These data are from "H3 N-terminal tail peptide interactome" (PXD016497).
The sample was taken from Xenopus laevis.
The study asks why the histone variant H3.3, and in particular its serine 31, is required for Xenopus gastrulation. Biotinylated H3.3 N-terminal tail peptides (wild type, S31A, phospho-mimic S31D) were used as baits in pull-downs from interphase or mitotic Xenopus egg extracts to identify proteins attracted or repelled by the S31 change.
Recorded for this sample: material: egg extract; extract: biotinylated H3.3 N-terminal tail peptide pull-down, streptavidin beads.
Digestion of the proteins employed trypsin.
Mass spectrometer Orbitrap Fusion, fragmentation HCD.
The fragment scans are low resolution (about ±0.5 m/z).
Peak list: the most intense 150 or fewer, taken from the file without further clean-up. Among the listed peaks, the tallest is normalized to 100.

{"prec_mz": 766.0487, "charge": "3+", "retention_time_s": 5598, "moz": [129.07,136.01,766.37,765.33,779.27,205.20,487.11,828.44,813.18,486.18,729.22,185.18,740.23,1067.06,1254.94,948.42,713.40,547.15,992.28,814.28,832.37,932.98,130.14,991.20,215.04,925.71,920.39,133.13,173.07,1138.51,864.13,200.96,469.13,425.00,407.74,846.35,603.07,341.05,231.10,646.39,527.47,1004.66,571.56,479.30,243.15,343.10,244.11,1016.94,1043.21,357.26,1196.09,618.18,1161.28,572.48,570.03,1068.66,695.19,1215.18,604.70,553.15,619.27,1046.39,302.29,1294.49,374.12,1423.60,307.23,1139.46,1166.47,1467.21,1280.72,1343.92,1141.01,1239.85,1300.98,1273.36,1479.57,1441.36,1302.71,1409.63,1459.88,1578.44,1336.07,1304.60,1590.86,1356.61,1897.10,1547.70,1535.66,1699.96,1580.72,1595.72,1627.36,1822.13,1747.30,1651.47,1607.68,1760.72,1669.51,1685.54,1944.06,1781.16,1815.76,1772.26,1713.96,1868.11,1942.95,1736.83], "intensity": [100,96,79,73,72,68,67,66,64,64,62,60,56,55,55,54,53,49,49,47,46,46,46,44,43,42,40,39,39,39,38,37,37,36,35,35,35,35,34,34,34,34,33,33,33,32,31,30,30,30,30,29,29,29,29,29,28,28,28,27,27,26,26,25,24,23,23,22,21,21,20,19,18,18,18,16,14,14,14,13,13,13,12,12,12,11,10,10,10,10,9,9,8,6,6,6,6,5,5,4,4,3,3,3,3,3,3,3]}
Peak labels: y4 at 486.18 | y6 at 729.22 | y7 at 828.44 | y8 at 991.20 | y9 at 1138.51 | y9++ at 570.03 | y11 at 1294.49 | y12 at 1423.60 | y16++ at 948.42 | y18++ at 1046.39 | b2 at 205.20 | b6 at 646.39 | y1-H2O at 129.07 | b15-H2O++ at 832.37 | a6 at 618.18 | imm Y at 136.01 | y9 iso1 at 1139.46
Possible sequences:
* GFVPNMQVEGVFYVNEPLEK (almost certain, 99%)
PTMs: none; Elemental formula: C106H158N24O31S; Monoisotopic mass: 2295.1246 Da; Precursor error: -0.1 ppm; Bond coverage: 10 of 19; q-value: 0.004; Protein: RNA-splicing ligase RtcB homolog (rtcb.S, A0A1L8GQR4); Residues: 25-44; Measured neutral mass: 2295.124 Da